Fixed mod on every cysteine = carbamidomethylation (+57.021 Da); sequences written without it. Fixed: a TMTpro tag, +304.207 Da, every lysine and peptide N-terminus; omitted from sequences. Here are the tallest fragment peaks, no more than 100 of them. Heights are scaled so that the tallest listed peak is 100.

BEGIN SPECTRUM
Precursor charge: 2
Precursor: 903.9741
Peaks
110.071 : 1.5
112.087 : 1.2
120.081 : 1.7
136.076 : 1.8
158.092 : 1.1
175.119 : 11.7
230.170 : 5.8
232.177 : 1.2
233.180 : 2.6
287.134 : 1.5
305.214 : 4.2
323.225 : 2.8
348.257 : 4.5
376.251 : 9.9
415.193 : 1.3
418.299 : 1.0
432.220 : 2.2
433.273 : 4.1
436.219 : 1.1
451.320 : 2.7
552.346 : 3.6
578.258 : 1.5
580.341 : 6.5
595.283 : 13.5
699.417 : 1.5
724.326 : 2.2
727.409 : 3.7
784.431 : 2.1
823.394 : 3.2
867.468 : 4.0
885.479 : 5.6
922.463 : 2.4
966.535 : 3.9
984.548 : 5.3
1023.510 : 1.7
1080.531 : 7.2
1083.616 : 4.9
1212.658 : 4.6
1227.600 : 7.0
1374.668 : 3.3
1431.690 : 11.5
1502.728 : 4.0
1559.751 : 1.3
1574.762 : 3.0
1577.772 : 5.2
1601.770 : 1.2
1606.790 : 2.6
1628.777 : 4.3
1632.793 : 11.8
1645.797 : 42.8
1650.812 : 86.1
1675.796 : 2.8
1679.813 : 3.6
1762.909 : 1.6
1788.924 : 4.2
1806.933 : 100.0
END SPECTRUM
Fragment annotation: 175.119 y1 +R, 432.220 y4 +GAE, 595.283 y5 +Y, 724.326 y6 +E, 823.394 y7 +V, 922.463 y8 +V, 1023.510 y9 +T, 1080.531 y10 +G, 1227.600 y11 +F, 1374.668 y12 +F, 1431.690 y13 +G, 376.251 b1 +A, 433.273 b2 +G, 580.341 b3 +F, 727.409 b4 +F, 784.431 b5 +G, 885.479 b6 +T, 984.548 b7 +V, 1083.616 b8 +V, 1212.658 b9 +E, 158.092 y1-NH3, 287.134 y2-NH3, 415.193 y4-NH3, 578.258 y5-NH3, 867.468 b6-H2O, 966.535 b7-H2O, 348.257 a1, 552.346 a3, 699.417 a4, 1806.933 prec, 112.087 imm(R-NH3), 120.081 imm(F), 136.076 imm(Y), 305.214 tag ion
Best hit: AGFFGTVVEYGAER
Confidence: 0.99
Could also be: none in contention
Molecular formula: C77[13C]7H124N18[15N]2O24; Monoisotopic mass: 1805.9273 Da; Residues whose order the peaks leave open: G11-E13

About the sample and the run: Organism: Python bivittatus. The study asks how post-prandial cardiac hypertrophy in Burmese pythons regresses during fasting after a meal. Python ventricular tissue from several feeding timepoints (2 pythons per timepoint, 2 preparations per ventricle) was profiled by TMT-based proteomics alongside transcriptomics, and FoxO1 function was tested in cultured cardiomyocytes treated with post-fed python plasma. Cleavage enzyme: trypsin. Analysis was carried out on Q Exactive HF-X. Fragments with a clear isotope pattern were recalculated as singly charged ions.